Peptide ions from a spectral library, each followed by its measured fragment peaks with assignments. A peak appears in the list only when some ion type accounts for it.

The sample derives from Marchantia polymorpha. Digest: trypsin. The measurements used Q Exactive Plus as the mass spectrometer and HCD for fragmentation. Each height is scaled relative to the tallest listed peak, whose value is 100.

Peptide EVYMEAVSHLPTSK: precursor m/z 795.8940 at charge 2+
102.055 5 a1
104.053 7 M immonium
110.072 9 H immonium
129.102 15 y1-H2O
130.086 7 y1-NH3
136.075 69 Y immonium
147.112 15 y1
171.113 3 internal AV
199.107 4 internal PT
201.087 3 internal EA
201.123 65 a2
211.107 7 b2-H2O
216.135 4 y2-H2O
225.097 3 internal SH
229.117 58 b2
234.144 20 y2
251.147 3 internal HL
261.090 8 internal ME
267.116 17 internal YM-CO
295.111 12 internal YM
332.127 5 internal MEA
335.192 7 y3
338.180 9 internal SHL
374.169 20 b3-H2O
392.180 47 b3
414.233 11 y4-H2O
424.152 13 internal YME
432.244 100 y4
437.250 3 internal VSHL
495.188 9 internal YMEA
523.224 5 b4
525.785 4 y10-H2O^2+
534.786 12 y10^2+
545.328 20 y5
600.306 21 y11^2+
634.256 8 b5-H2O
652.262 6 b5
681.838 50 y12^2+
705.283 4 b6-H2O
723.298 13 b6
731.371 5 y13^2+
751.402 4 y7-H2O
769.418 49 y7
786.890 35 prec-H2O^2+
822.367 5 b7
868.483 32 y8
921.517 3 y9-H2O
939.521 47 y9
1018.456 3 a9
1028.437 11 b9-H2O
1046.460 8 b9
1050.549 10 y10-H2O
1068.565 51 y10
1131.543 5 a10
1141.531 5 b10-H2O
1159.536 19 b10
1181.597 4 y11-H2O
1199.605 38 y11
1362.668 28 y12
Assignment confidence: 0.99

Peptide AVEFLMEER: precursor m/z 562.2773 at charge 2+
102.055 13 E immonium
104.053 2 M immonium
120.081 21 F immonium
143.117 100 a2
158.092 3 y1-NH3
171.112 63 b2
175.119 29 y1
201.122 11 internal VE-CO
229.117 7 internal VE
233.164 3 internal FL-CO
249.123 12 internal EF-CO
259.107 3 internal EF-H2O
261.158 3 internal FL
277.118 8 internal EF
300.154 20 b3
304.161 18 y2
339.165 5 y5^2+
372.191 8 internal EFL-H2O
376.184 3 internal VEF
390.202 4 internal EFL
419.229 3 a4
433.203 19 y3
447.222 5 b4
503.219 2 internal LMEE
547.216 3 y4-NH3
564.241 50 y4
677.326 37 y5
824.395 55 y6
935.432 10 y7-H2O
936.409 2 y7-NH3
953.436 69 y7
Assignment confidence: 0.99

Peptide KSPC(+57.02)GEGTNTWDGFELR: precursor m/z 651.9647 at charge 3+
102.055 4 E immonium
120.081 7 F immonium
133.043 7 C(cam) immonium
141.066 3 internal GT-H2O
158.092 3 y1-NH3
159.077 3 internal GT
159.091 62 W immonium
175.118 16 y1
187.071 3 internal GE
188.103 3 internal TN-CO
198.087 2 internal TN-H2O
198.123 4 b2-H2O
216.098 6 internal TN
216.134 12 b2
230.096 2 internal PC(+57.02)-CO
258.090 8 internal PC(+57.02)
260.139 6 internal TW-CO
271.176 3 y2-NH3
288.134 4 internal TW
288.202 24 y2
302.113 4 internal WD
311.170 3 y5^2+
315.111 2 internal PC(+57.02)G
400.170 2 b8-H2O^2+
403.161 2 internal TWD
417.244 10 y3
444.152 8 internal PC(+57.02)GE
449.168 2 internal DGFE
453.209 9 y7-NH3^2+
457.194 2 b9-H2O^2+
473.218 4 b4
501.178 2 internal PC(+57.02)GEG
507.720 4 b10-H2O^2+
516.723 9 b10^2+
560.259 2 y9-H2O^2+
564.312 9 y4
600.754 3 b11-H2O^2+
621.333 76 y5
645.964 2 prec-H2O^3+
659.277 6 b6
718.354 4 y6-H2O
719.335 3 y6-NH3
736.360 100 y6
817.342 9 b8
860.874 2 y15-H2O^2+
861.368 4 y15-NH3^2+
905.409 3 y7-NH3
914.361 2 b9-NH3
922.438 32 y7
931.391 15 b9
1004.440 2 a10
1005.472 2 y8-H2O
1014.425 9 b10-H2O
1015.416 6 b10-NH3
1023.486 8 y8
1032.439 17 b10
1120.505 2 y9-NH3
Assignment confidence: 0.99